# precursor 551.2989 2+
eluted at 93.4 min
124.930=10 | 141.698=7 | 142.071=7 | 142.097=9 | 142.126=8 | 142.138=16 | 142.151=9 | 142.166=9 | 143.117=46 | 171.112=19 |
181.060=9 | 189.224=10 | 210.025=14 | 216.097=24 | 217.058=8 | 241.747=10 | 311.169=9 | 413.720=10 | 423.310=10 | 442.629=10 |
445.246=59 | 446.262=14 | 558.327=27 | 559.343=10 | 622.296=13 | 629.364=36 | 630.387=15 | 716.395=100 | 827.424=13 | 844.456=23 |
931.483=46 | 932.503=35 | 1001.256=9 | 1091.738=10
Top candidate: GLSQSALPYR[+10.0083]
Est. probability: 99%
Also possible: none
Mods: a heavy SILAC label on R10
Explained intensity: 61%
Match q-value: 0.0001
Species: Homo sapiens
Order taken from the database: G1-L2, P8-R10
Fragment matches:
| m/z | ion |
|---|---|
| 445.246 | y3 |
| 558.327 | y4 |
| 629.364 | y5 |
| 716.395 | y6 |
| 844.456 | y7 |
| 931.483 | y8 |
| 171.112 | b2 |
| 827.424 | y7-NH3 |
| 413.720 | y7-H2O++ |
| 143.117 | a2 |
| 216.097 | int(SQ) |

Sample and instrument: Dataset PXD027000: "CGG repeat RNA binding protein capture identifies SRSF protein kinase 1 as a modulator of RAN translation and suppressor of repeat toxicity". The sample analysed here came from Homo sapiens. The sample: strain: HEK293T; material: cells; extract: FLAG pull-down of PP7-tagged RNA. The protease here was trypsin. Instrument = Orbitrap Fusion; fragmentation = HCD.